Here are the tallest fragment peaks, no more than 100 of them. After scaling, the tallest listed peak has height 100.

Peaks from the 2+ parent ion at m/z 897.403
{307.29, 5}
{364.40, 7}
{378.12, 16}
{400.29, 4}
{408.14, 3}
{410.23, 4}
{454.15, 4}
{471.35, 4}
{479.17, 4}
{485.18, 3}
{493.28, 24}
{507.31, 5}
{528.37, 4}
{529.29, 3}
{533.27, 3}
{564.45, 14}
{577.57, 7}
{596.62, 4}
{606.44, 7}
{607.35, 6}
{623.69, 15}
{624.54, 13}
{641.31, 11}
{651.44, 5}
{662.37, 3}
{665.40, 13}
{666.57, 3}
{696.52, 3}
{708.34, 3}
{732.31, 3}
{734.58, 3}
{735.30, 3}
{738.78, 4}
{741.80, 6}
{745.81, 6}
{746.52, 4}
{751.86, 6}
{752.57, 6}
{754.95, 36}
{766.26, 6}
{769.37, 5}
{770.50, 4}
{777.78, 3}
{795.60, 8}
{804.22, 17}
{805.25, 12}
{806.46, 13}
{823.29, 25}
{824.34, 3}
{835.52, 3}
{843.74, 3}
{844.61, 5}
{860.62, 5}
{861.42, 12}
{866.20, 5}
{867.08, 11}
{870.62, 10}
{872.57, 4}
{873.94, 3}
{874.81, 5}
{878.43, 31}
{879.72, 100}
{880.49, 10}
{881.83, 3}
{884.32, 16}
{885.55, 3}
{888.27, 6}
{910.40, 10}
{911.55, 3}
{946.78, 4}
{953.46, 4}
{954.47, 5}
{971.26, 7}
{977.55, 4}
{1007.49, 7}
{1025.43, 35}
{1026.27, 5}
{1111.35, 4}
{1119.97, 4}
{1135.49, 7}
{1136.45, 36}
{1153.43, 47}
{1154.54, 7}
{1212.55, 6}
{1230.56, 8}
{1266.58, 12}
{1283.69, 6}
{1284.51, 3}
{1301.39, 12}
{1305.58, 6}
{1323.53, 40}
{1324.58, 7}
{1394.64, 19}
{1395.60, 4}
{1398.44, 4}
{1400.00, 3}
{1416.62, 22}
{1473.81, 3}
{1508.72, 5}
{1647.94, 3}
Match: GEVNAGLQDSGTTADGC[Propionamide]K (prob. 90%)
Molecular formula: C70H116N22O31S
Share of listed intensity explained: 52%
Backbone bonds with an ion: 14 of 17
Taxon: Verticillium longisporum
Precursor neutral mass: 1792.791 Da
Order taken from the database: G1-E2, G16-K18
Fragment ions: 378.12 (y3) | 493.28 (y4) | 665.40 (y6) | 766.26 (y7) | 823.29 (y8) | 910.40 (y9) | 1025.43 (y10) | 1153.43 (y11) | 1266.58 (y12) | 1323.53 (y13) | 662.37 (y13 2+) | 1394.64 (y14) | 1508.72 (y15) | 754.95 (y15 2+) | 804.22 (y16 2+) | 400.29 (b4) | 471.35 (b5) | 528.37 (b6) | 641.31 (b7) | 769.37 (b8) | 884.32 (b9) | 1230.56 (b13) | 1416.62 (b15) | 1007.49 (y10-H2O) | 1135.49 (y11-H2O) | 1136.45 (y11-NH3) | 1305.58 (y13-H2O) | 795.60 (y16-H2O 2+) | 454.15 (b5-NH3) | 953.46 (b10-H2O) | 954.47 (b10-NH3) | 1212.55 (b13-H2O) | 666.57 (y6 iso1) | 824.34 (y8 iso1) | 911.55 (y9 iso1) | 1026.27 (y10 iso1) | 1154.54 (y11 iso1) | 1324.58 (y13 iso1) | 1395.60 (y14 iso1)

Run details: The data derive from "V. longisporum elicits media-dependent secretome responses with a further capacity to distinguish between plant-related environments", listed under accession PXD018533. Taxon: Verticillium longisporum. Sample details: strain: Vl43; material: culture supernatant (exoproteome); medium: simulated xylem medium; time: 4 days in test medium after 4 days pre-culture. The sample was digested using trypsin. Spectra were recorded on LTQ Orbitrap Velos using CID fragmentation. Low-resolution MS/MS; allow 0.5 m/z on fragment masses.